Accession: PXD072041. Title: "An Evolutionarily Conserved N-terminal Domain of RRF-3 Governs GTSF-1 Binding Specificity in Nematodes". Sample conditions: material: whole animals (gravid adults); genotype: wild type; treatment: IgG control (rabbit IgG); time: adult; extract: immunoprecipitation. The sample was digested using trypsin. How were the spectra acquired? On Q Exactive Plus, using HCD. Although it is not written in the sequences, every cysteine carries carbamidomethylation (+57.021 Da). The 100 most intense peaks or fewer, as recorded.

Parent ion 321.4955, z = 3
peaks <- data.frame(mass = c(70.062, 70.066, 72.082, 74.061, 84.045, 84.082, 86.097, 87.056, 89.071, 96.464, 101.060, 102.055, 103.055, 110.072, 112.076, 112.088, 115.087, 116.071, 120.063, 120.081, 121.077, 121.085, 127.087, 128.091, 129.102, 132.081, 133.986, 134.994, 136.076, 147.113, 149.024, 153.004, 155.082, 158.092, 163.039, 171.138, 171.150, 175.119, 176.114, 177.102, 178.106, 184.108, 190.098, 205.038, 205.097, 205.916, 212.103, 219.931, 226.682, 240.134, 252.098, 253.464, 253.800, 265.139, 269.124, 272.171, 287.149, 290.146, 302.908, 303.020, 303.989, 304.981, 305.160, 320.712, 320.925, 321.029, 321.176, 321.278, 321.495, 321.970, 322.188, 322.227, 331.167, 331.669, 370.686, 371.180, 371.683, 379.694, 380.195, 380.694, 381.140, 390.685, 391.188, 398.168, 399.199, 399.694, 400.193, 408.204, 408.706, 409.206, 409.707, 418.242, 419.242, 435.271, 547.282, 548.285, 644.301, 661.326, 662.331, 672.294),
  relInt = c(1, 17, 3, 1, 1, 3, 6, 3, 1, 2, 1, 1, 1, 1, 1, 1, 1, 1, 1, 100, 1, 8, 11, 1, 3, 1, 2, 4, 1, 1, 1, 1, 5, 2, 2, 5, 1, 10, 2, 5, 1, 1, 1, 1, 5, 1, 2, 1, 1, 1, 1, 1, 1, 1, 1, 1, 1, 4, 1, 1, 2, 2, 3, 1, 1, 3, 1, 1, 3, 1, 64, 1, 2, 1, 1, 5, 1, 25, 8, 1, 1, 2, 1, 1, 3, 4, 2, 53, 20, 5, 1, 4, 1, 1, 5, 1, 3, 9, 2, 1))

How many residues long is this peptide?
8 residues in total.

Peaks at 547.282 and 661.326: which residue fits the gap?
A gap of 114.044 fits asparagine (N), residue mass 114.043.

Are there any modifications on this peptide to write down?
The answer is no.

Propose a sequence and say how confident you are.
{"FGPNEKDR": 0.99}

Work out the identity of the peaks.
120.08 = Imm-F, 408.20 = y7^2+, 379.69 = y6^2+, 408.71 = y7^2+ isotope, 70.07 = Imm-P, 127.09 = int(GP-CO), 175.12 = y1, 661.33 = y5, 121.09 = Imm-F isotope, 380.20 = y6^2+ isotope, 371.18 = y6-NH3^2+, 177.10 = a2, 155.08 = int(GP), 547.28 = y4, 409.21 = y7^2+ 2nd isotope, 205.10 = b2, 418.24 = y3, 399.69 = y7-NH3^2+, 290.15 = y2, 84.08 = Imm-K-NH3, 87.06 = Imm-N, 399.20 = y7-H2O^2+, 321.50 = prec^3+, 644.30 = y5-NH3, 331.17 = y5^2+, 662.33 = y5 isotope, 212.10 = int(PN), 158.09 = y1-NH3, 400.19 = y7-NH3^2+ isotope, 102.06 = Imm-E, 112.09 = Imm-R-NH3, 84.05 = Imm-E-H2O, 380.69 = y6^2+ 2nd isotope, 371.68 = y6-NH3^2+ isotope, 253.46 = y6^3+, 548.29 = y4 isotope, 269.12 = int(GPN), 331.67 = y5^2+ isotope, 253.80 = y6^3+ isotope, 178.11 = a2 isotope, 184.11 = int(PN-CO), 265.14 = y4-H2O^2+, 409.71 = y7^2+ 3rd isotope, 419.24 = y3 isotope, 398.17 = int(GPNE), 128.09 = int(GP-CO) isotope, 370.69 = y6-H2O^2+